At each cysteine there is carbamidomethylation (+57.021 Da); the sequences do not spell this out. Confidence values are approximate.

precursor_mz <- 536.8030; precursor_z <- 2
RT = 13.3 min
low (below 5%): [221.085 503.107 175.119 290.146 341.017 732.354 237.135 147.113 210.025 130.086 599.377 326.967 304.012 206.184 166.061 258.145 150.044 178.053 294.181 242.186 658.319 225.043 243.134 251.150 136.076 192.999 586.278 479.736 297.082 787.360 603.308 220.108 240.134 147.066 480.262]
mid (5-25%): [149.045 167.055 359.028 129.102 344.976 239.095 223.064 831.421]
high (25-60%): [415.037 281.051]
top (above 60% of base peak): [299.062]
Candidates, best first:
1. LKVELDEAR, highly likely
Error: -0.9 ppm; Backbone bonds with an ion: 5 of 8; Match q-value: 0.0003; Protein: Protein Spindly (SPDL1, Q96EA4); Location: 116-124; Neutral mass: 1071.591 Da
Fragment annotation: 175.119 (y1); 242.186 (b2); 480.262 (y8^2); 586.278 (y5-NH3); 603.308 (y5); 732.354 (y6); 831.421 (y7)

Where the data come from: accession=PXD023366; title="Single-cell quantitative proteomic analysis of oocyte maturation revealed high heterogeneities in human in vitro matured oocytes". Sample from Homo sapiens. Experimental condition: material: oocyte (single cell); time: metaphase II; treatment: in vitro maturation. For digestion, trypsin was used. Tandem mass spectra were obtained on Q Exactive HF by means of HCD fragmentation.